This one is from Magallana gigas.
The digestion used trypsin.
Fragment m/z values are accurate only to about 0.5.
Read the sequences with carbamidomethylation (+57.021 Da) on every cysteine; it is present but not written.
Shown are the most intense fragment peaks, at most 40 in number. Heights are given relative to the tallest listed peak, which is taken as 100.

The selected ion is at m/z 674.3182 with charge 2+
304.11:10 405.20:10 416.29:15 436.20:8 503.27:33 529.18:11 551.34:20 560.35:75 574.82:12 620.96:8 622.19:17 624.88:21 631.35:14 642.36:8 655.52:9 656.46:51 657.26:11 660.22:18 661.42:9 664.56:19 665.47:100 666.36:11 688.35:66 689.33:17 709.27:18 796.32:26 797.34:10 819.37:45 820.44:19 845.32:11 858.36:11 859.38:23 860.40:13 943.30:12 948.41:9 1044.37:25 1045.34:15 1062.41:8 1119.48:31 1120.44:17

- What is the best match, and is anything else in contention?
  VEGGGEMGQSGAIR 0.99

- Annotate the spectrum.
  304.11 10 ?
405.20 10 ?
416.29 15 y4
436.20 8 ?
503.27 33 y5
529.18 11 b6
551.34 20 ?
560.35 75 y12^2
574.82 12 ?
620.96 8 ?
622.19 17 ?
624.88 21 y13^2
631.35 14 y6
642.36 8 ?
655.52 9 ?
656.46 51 ?
657.26 11 ?
660.22 18 b7
661.42 9 ?
664.56 19 ?
665.47 100 parent-H2O^2
666.36 11 ?
688.35 66 y7
689.33 17 y7 isotope
709.27 18 ?
796.32 26 ?
797.34 10 ?
819.37 45 y8
820.44 19 y8 isotope
845.32 11 b9
858.36 11 ?
859.38 23 ?
860.40 13 ?
943.30 12 ?
948.41 9 y9
1044.37 25 ?
1045.34 15 ?
1062.41 8 y11
1119.48 31 y12
1120.44 17 y12 isotope

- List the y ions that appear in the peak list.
  y4, y5, y6, y7, y8, y9, y11, y12 and y13.

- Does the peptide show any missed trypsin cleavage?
  None.

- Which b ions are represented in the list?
  b6, b7 and b9.